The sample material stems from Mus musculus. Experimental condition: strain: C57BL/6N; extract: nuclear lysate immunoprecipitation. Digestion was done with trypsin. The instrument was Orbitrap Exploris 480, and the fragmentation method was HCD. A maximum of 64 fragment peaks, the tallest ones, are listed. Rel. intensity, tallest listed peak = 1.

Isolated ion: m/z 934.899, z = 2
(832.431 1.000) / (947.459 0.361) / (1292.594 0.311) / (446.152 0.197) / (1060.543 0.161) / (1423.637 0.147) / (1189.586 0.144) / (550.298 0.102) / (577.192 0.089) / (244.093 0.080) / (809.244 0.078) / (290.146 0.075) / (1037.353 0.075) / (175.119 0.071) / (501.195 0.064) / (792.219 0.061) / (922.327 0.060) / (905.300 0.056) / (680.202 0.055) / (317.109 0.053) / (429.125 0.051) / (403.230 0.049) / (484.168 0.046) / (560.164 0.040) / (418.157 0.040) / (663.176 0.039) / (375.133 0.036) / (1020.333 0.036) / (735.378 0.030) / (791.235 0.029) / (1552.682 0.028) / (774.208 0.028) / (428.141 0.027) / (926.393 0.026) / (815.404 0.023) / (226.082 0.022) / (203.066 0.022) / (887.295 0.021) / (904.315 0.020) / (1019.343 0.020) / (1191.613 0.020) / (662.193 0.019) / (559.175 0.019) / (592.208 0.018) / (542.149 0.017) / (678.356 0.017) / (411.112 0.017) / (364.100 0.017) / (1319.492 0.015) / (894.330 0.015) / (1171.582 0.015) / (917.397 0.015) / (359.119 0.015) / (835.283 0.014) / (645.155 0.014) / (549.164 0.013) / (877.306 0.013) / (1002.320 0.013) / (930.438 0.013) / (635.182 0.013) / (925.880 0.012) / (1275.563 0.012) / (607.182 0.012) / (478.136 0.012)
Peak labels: [(175.119, "y1"), (203.066, "b2"), (226.082, "int(NE-H2O)"), (244.093, "int(NE)"), (290.146, "y2"), (317.109, "b3"), (359.119, "int(DNE)"), (364.100, "int(EMC)"), (375.133, "int(NEM)"), (403.230, "y3"), (418.157, "a4"), (428.141, "b4-H2O"), (429.125, "b4-NH3"), (446.152, "b4"), (550.298, "y4"), (560.164, "b5-NH3"), (577.192, "b5"), (662.193, "b6-H2O"), (663.176, "b6-NH3"), (678.356, "y5"), (680.202, "b6"), (735.378, "y6"), (791.235, "b7-H2O"), (792.219, "b7-NH3"), (809.244, "b7"), (815.404, "y7-NH3"), (832.431, "y7"), (894.330, "a8"), (904.315, "b8-H2O"), (905.300, "b8-NH3"), (922.327, "b8"), (925.880, "precursor-H2O^2+"), (930.438, "y8-NH3"), (947.459, "y8"), (1019.343, "b9-H2O"), (1020.333, "b9-NH3"), (1037.353, "b9"), (1060.543, "y9"), (1171.582, "y10-H2O"), (1189.586, "y10"), (1275.563, "y11-NH3"), (1292.594, "y11"), (1319.492, "b12"), (1423.637, "y12"), (1552.682, "y13")]
Sequence: SDNEMCELDPGQFIDR
Confidence in the match: 99%
Runners-up: none close
Molecular formula: C76H117N21O30S2 | Intensity explained: 91% | Bonds covered: 14 of 15 | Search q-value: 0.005 | Taxon: Mus musculus | Order not shown by the fragments: S1-D2